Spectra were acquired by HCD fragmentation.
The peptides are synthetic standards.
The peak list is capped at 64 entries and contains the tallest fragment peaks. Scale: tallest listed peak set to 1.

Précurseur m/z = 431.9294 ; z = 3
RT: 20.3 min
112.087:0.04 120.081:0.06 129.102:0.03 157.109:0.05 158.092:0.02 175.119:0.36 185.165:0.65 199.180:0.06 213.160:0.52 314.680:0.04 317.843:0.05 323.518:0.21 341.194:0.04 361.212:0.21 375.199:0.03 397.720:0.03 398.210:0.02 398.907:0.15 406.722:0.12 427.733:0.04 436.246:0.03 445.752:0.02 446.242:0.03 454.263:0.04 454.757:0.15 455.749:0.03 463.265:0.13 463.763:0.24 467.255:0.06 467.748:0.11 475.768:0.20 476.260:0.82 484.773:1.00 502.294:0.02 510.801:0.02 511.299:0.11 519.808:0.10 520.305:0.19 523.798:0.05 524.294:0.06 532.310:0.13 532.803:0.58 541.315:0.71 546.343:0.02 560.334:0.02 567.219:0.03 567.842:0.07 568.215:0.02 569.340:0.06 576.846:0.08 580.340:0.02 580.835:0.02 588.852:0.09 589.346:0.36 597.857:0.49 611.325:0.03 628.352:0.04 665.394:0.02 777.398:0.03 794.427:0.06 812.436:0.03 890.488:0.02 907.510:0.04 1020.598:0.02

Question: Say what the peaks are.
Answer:
y1: 175.119
y3: 375.199
y5: 628.352
y5^2: 314.680
y7^2: 436.246
y8^2: 484.773
y8^3: 323.518
y9^2: 541.315
y9^3: 361.212
y10^2: 597.857
y10^3: 398.907
b2: 213.160
b10^2: 560.334
y1-H2O: 157.109
y1-NH3: 158.092
y5-NH3: 611.325
y7-NH3^2: 427.733
y8-H2O^2: 475.768
y8-NH3^2: 476.260
y9-H2O^2: 532.310
y9-NH3^2: 532.803
y10-H2O^2: 588.852
y10-NH3^2: 589.346
a2: 185.165
int PSR: 341.194
immonium R-NH3: 112.087

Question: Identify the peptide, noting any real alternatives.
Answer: VLLPSRPRAER - 99%